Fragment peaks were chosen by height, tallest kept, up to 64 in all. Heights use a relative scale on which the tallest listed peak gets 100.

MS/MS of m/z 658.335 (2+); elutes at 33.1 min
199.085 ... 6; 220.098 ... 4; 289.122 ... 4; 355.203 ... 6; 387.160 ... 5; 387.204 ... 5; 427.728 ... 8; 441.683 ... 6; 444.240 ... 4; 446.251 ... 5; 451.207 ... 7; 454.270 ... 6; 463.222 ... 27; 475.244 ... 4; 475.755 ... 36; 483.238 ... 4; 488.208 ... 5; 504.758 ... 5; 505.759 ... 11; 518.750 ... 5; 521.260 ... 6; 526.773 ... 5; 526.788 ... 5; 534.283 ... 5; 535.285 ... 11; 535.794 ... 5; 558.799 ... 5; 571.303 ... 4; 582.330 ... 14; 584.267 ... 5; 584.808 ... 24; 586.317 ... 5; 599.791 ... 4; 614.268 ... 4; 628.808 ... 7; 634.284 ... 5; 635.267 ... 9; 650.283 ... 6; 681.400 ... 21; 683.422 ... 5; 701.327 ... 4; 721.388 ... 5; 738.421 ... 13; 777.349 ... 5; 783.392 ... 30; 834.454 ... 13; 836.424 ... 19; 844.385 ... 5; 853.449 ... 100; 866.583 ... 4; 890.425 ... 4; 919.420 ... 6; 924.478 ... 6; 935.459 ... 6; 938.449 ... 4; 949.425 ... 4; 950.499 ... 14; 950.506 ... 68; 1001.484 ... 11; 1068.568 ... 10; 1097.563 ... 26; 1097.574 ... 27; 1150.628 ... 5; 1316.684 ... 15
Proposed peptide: RPTVQVGDPFAE
Chance of being right: 0.99
Other candidates: none
Explained intensity: 53% | Protein match: Phosphoribosylformylglycinamidine synthase subunit PurL (purL, Q9A5F0) | Species: Caulobacter vibrioides | Measured neutral mass: 1314.655 Da | Cleavage: one end was not made by the enzyme | Residues whose order the peaks leave open: R1-T3
Peak assignments:
355.203  b3
454.270  b4
463.222  y4
475.755  b9²⁺
582.330  b5
584.808  b11²⁺
635.267  y6
681.400  b6
721.388  b7-NH3
738.421  b7
836.424  b8-NH3
844.385  y8-H2O
853.449  b8
950.506  b9
1097.574  b10

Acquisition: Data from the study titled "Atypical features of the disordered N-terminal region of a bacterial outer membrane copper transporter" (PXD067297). Taxonomy: Caulobacter vibrioides NA1000. Conditions of this sample: strain: NA1000; medium: PYE. Proteins were proteolysed with trypsin. Instrument = timsTOF Pro.